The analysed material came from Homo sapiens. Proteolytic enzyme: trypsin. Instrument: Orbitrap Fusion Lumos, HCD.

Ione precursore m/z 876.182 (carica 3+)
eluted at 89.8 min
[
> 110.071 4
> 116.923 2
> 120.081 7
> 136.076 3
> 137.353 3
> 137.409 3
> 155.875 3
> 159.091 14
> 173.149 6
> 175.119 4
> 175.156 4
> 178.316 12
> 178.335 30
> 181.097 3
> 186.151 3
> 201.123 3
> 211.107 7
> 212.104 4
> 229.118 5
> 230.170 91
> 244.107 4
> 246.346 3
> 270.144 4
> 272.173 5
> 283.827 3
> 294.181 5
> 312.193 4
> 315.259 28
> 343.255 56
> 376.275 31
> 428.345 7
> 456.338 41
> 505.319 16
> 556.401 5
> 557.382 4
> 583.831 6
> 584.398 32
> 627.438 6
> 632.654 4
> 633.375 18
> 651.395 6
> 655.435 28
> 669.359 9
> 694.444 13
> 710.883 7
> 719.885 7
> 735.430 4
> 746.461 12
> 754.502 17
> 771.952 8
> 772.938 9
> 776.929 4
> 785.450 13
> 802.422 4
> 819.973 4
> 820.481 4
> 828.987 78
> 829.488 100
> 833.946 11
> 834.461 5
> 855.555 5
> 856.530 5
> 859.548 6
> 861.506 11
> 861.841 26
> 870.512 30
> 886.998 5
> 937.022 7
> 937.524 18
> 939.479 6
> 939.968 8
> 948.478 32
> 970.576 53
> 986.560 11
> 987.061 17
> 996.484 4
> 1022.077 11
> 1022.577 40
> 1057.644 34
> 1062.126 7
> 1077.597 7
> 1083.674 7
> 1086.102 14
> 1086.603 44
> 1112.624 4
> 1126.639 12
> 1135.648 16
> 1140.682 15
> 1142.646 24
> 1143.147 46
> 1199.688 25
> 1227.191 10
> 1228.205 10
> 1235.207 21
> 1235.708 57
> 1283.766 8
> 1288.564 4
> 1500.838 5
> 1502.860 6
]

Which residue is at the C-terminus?
Lysine, i.e. K.

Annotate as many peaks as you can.
| m/z | ion |
|---|---|
| 159.091 | W immonium |
| 201.123 | int(VT) |
| 229.118 | int(DL) |
| 230.170 | whole tag |
| 244.107 | int(GW) |
| 294.181 | int(PTL-H2O) |
| 312.193 | int(PTL) |
| 315.259 | a1 |
| 343.255 | b1 |
| 376.275 | y1 |
| 428.345 | a2 |
| 456.338 | b2 |
| 505.319 | y2 |
| 556.401 | a3 |
| 584.398 | b3 |
| 627.438 | a4 |
| 633.375 | y3 |
| 655.435 | b4 |
| 746.461 | y4 |
| 754.502 | b5 |
| 785.450 | b12(2+) |
| 819.973 | y12-H2O(2+) |
| 820.481 | y12-H2O(2+)+i |
| 828.987 | y12(2+) |
| 829.488 | y12(2+)+i |
| 855.555 | b6 |
| 859.548 | y5 |
| 870.512 | parent-NH3(3+) |
| 937.022 | y14(2+) |
| 970.576 | b7 |
| 986.560 | y15(2+) |
| 987.061 | y15(2+)+i |
| 1022.077 | y16(2+) |
| 1057.644 | y7 |
| 1077.597 | y17-NH3(2+) |
| 1086.102 | y17(2+) |
| 1140.682 | b9 |
| 1142.646 | y18(2+) |
| 1143.147 | y18(2+)+i |

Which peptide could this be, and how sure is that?
[TMT6plex]-LLQAVTDLGWSRPTLIQEK[TMT6plex]
Estimated probability: 0.99

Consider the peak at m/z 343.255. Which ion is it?
The ion b1 accounts for m/z 343.255: the first residue (L), charge 1+.

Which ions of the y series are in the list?
y1, y2, y3, y4, y5, y7, y12, y14, y15, y16, y17 and y18.

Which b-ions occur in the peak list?
b1, b2, b3, b4, b5, b6, b7, b9 and b12.

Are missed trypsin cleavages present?
It has none.